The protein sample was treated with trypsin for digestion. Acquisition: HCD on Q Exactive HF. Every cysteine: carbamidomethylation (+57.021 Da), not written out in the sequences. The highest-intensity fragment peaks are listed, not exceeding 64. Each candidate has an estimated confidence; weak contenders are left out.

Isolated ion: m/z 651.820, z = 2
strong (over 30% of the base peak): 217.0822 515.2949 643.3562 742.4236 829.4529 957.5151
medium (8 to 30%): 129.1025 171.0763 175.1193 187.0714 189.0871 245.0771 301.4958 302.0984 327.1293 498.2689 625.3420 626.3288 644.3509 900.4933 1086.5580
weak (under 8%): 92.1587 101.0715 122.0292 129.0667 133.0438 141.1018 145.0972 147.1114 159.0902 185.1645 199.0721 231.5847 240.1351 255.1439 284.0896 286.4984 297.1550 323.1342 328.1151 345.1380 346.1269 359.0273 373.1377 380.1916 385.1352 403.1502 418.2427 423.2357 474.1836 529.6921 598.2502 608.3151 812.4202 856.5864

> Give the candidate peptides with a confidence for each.
TDEGASVQPGSVR
Reliability: 99%

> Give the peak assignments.
101.07 [immonium Q] | 129.07 [internal GA] | 175.12 [y1] | 187.07 [internal EG] | 189.09 [a2] | 199.07 [b2-H2O] | 217.08 [b2] | 245.08 [internal DE] | 284.09 [internal DEG-H2O] | 302.10 [internal DEG] | 328.12 [b3-H2O] | 346.13 [b3] | 373.14 [internal DEGA] | 385.14 [b4-H2O] | 403.15 [b4] | 418.24 [y4] | 474.18 [b5] | 498.27 [y5-NH3] | 515.29 [y5] | 625.34 [y6-H2O] | 626.33 [y6-NH3] | 643.36 [y6] | 742.42 [y7] | 812.42 [y8-NH3] | 829.45 [y8] | 900.49 [y9] | 957.52 [y10] | 1086.56 [y11]

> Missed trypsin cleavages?
Zero.

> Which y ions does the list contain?
y1, y4, y5, y6, y7, y8, y9, y10 and y11.

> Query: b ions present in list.
b2, b3, b4 and b5.

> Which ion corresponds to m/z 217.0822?
m/z 217.0822 corresponds to b2, i.e. the first 2 residues (TD), charge 1+.